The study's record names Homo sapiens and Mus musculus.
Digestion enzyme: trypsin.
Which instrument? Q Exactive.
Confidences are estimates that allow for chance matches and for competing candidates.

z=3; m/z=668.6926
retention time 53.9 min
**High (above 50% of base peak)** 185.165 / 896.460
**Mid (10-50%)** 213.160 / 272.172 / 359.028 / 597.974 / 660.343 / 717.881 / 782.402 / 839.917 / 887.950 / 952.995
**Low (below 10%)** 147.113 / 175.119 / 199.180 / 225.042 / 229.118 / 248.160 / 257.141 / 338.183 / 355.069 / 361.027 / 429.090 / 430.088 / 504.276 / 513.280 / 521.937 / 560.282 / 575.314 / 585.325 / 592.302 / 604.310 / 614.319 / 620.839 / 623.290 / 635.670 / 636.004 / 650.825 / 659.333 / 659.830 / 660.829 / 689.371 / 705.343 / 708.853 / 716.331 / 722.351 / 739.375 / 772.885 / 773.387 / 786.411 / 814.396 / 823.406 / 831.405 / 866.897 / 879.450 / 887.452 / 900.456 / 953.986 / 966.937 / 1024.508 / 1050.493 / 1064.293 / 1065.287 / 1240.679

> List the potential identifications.
  VILDEGHAIRNPNAQQTK	0.99

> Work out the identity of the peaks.
y1: 147.11
y2: 248.16
y4: 504.28
y5: 575.31
y7: 786.41
y8: 900.46
y10^2: 585.33
y11: 1240.68
y11^2: 620.84
y13^2: 717.88
y14^2: 782.40
y15^2: 839.92
y15^3: 560.28
y16^2: 896.46
y16^3: 597.97
y17^2: 953.00
y17^3: 635.67
b2: 213.16
y15-NH3^2: 831.41
y16-H2O^2: 887.45
y16-NH3^2: 887.95
a2: 185.17
int LD: 229.12
y17^3+i: 636.00